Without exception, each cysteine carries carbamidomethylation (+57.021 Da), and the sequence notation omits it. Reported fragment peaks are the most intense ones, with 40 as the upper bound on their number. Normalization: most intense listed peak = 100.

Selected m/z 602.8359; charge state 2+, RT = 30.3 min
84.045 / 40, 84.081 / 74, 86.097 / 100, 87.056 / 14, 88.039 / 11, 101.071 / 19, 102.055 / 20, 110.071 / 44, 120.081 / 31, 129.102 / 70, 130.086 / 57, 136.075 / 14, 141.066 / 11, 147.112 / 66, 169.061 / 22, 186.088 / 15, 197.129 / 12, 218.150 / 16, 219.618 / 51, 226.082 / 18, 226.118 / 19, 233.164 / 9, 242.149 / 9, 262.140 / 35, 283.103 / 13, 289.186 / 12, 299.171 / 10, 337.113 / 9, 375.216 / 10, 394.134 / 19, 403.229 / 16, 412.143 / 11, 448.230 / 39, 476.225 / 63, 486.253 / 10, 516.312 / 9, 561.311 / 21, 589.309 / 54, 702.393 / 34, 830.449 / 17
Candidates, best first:
  [Gln->pyro-Glu]-QLNHLIQIDK | 0.99
Modified residues: cyclisation to pyroglutamate on the N-terminus | Molecular formula: C54H89N15O16 | Calculated monoisotopic mass: 1203.6612 Da | Precursor error: -3.3 ppm | Explained intensity: 70% | Backbone bonds with an ion: 6 of 9 | Taxon: Plasmodium falciparum | Precursor neutral mass: 1203.657 Da | Stretches of unproven order: Q1-H4
Identified fragments:
m/z 147.112: y1
m/z 262.140: y2
m/z 476.225: b4
m/z 589.309: b5
m/z 702.393: b6
m/z 830.449: b7
m/z 129.102: y1-H2O
m/z 130.086: y1-NH3
m/z 486.253: y4-NH3
m/z 84.045: a1
m/z 197.129: a2
m/z 448.230: a4
m/z 561.311: a5
m/z 242.149: IQ internal
m/z 84.081: imm K-NH3
m/z 86.097: imm L/I
m/z 87.056: imm N
m/z 88.039: imm D
m/z 101.071: imm Q
m/z 110.071: imm H

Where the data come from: The origin of the sample is Plasmodium falciparum 3D7. Sample details: genotype: episomal PfRbx1-myc expression; treatment: Myc-Trap immunoprecipitation; extract: anti-Myc immunoprecipitate eluate. Proteins were proteolysed with trypsin. Fragment spectra were generated by HCD and measured on Q Exactive HF.